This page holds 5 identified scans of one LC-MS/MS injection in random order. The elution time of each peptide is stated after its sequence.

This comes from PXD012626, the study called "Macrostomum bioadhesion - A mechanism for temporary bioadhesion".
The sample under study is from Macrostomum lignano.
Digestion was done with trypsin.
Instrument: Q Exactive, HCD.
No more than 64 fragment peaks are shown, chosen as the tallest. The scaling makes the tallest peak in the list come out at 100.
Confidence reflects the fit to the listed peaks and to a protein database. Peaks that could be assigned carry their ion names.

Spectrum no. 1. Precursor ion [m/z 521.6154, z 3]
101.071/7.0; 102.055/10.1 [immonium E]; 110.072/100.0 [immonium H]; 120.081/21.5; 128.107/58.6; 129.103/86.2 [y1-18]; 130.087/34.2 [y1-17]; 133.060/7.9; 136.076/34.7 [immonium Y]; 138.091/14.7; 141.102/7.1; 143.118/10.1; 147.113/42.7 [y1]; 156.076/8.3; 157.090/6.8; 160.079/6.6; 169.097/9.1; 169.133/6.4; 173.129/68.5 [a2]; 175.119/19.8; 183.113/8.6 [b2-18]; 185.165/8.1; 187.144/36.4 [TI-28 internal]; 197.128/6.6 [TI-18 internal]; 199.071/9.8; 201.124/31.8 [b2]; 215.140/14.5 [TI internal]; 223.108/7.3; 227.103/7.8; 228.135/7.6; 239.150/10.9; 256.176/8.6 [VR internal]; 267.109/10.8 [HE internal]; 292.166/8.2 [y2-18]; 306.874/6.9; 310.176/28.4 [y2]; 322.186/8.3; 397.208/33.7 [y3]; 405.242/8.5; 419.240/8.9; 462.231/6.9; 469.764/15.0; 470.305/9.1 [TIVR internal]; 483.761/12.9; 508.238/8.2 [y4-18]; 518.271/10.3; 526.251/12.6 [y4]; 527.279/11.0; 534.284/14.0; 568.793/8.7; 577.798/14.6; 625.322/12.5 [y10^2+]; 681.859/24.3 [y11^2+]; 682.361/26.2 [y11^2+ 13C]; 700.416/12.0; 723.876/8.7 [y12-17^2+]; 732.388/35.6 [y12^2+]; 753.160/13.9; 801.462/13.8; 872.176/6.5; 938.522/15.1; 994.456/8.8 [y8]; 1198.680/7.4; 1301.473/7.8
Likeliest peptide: VTIVRPYAHESYK [confident, 99%]
RT: 24.1 min

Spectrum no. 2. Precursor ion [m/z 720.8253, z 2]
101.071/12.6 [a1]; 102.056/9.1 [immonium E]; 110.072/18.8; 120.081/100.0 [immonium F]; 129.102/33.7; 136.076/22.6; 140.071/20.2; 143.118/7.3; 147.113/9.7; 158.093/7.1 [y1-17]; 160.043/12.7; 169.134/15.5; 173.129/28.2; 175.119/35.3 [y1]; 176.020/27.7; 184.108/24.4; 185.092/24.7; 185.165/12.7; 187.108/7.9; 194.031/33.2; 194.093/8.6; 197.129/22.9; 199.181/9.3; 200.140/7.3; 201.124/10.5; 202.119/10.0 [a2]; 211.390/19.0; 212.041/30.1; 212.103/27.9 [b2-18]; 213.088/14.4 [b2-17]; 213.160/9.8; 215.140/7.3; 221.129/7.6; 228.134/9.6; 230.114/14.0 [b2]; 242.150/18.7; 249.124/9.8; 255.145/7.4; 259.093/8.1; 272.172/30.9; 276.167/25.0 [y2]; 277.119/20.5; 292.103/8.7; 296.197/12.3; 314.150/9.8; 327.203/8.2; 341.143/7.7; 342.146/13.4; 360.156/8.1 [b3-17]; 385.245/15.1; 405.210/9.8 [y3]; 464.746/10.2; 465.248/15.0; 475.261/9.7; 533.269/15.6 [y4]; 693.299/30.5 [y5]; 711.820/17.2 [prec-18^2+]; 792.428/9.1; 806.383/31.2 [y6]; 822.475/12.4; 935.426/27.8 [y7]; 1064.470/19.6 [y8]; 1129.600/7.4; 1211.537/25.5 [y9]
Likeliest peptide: QTFEELC[+57.0215]QETR [confident, 99%]
RT: 31.0 min

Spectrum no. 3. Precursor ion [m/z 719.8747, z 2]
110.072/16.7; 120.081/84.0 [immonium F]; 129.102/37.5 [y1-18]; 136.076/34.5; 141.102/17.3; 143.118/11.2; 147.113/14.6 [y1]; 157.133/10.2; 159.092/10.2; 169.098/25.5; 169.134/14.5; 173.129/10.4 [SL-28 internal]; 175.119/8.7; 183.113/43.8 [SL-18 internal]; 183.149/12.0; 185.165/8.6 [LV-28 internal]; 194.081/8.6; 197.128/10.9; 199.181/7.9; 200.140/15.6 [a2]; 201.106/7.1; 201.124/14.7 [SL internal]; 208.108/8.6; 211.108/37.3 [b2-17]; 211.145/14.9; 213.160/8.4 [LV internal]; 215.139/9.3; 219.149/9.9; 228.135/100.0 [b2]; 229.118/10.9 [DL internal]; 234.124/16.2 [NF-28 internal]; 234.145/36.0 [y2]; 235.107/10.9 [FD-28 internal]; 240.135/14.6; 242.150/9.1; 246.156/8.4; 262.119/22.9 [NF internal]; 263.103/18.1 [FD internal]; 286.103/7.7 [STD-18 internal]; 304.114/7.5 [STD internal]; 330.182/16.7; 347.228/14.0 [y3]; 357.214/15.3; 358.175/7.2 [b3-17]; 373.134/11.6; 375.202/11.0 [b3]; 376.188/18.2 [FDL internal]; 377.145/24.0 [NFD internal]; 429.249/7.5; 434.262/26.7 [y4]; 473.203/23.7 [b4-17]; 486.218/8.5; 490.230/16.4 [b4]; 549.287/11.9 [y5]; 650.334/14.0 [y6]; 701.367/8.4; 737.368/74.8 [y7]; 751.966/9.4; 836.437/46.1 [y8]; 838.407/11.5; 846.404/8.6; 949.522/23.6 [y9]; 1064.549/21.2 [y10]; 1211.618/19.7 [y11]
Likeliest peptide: LNFDLVSTDSLSK [confident, 99%]
RT: 45.2 min

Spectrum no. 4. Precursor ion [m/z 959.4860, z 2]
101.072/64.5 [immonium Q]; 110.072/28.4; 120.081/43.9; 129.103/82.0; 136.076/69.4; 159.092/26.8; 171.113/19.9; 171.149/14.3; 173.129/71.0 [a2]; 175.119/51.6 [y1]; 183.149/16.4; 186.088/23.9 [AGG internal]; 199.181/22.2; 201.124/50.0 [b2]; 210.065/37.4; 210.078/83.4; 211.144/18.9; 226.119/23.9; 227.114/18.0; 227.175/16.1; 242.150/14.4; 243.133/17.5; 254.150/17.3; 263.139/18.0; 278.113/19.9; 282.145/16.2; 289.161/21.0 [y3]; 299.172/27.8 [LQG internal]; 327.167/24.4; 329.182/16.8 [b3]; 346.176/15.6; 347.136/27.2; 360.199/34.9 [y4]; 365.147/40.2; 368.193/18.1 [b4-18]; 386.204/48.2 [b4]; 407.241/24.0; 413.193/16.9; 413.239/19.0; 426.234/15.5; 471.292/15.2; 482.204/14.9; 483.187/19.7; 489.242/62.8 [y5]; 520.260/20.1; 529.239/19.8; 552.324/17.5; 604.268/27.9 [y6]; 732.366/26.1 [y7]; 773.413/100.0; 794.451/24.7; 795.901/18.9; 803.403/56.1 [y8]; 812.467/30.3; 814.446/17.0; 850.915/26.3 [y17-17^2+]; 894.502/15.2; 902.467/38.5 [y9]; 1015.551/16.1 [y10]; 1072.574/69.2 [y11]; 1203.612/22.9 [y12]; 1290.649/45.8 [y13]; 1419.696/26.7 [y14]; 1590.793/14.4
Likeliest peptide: SLQGLESMGLVAKDEAGGR [confident, 99%]
RT: 40.7 min

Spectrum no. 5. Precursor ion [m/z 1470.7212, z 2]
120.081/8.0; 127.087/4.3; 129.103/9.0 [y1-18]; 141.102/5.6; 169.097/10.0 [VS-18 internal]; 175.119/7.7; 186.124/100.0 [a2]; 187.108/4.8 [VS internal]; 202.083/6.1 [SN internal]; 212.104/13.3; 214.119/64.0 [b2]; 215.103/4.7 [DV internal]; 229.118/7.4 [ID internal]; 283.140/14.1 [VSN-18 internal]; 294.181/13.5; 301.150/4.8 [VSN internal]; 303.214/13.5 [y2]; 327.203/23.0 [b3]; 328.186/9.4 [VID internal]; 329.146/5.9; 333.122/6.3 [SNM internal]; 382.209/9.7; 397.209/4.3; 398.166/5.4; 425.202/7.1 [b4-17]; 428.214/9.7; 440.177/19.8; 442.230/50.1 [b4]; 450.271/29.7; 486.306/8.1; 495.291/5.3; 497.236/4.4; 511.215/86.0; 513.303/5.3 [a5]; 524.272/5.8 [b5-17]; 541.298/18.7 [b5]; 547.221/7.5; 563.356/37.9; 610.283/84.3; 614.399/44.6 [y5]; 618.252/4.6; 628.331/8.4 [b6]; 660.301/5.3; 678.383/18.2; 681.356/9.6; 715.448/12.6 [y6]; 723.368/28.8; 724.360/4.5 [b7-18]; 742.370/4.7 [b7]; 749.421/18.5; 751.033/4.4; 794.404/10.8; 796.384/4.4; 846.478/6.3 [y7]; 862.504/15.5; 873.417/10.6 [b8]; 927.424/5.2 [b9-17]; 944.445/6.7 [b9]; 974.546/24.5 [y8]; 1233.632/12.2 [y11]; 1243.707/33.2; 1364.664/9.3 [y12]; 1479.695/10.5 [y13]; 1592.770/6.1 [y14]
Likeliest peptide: NVIDVSNMAQYLIDMGSDQMTPTIRK [confident, 99%]
RT: 63.0 min